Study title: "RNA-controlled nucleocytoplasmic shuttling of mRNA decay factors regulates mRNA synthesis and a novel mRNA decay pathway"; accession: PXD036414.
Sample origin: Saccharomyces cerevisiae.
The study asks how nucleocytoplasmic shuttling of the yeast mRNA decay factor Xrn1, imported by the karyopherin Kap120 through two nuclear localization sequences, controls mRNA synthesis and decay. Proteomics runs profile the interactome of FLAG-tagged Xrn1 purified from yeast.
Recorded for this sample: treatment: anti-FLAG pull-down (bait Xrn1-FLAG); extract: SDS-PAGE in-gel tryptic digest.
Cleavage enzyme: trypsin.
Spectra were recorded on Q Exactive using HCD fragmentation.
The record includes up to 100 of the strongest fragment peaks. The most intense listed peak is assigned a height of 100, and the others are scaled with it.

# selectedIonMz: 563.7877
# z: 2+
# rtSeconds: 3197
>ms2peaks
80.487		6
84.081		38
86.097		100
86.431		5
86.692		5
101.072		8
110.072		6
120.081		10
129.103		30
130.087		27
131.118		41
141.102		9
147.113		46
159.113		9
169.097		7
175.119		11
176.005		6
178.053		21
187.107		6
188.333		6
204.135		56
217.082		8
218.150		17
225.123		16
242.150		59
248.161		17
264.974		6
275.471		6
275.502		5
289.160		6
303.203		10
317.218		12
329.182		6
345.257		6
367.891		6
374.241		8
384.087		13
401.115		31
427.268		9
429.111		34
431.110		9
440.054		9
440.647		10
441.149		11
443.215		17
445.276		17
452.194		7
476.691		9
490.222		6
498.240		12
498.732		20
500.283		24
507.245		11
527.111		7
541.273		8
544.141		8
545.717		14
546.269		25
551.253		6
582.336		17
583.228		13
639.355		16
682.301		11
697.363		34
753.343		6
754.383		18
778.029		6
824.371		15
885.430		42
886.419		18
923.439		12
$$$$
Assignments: no ion series assigned
Best candidate: no reliable match